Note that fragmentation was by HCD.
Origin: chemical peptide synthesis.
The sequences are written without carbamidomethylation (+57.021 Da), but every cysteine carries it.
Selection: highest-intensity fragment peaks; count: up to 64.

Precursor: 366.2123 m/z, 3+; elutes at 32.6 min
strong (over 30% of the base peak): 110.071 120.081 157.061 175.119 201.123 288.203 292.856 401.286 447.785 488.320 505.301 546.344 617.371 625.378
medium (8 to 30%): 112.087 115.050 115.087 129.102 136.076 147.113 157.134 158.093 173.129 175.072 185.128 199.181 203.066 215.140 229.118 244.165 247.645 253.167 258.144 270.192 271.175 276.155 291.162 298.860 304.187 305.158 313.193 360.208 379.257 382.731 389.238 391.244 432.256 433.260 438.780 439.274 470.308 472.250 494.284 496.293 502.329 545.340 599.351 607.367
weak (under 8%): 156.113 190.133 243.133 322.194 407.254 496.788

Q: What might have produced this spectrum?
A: {"SDIRHSLLR": 0.99}

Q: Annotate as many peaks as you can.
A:
175.119	y1
288.203	y2
401.286	y3
488.320	y4
625.378	y5
313.193	y5++
391.244	y6++
447.785	y7++
298.860	y7+++
505.301	y8++
203.066	b2
472.250	b4
305.158	b5++
158.093	y1-NH3
270.192	y2-H2O
271.175	y2-NH3
470.308	y4-H2O
607.367	y5-H2O
304.187	y5-H2O++
382.731	y6-NH3++
438.780	y7-H2O++
439.274	y7-NH3++
496.293	y8-H2O++
496.788	y8-NH3++
175.072	a2
360.208	precursor-H2O+++
173.129	int(SL-CO)
201.123	int(SL)
229.118	int(DI)
407.254	int(IRH)
494.284	int(IRHS)
110.071	imm(H)
112.087	imm(R-NH3)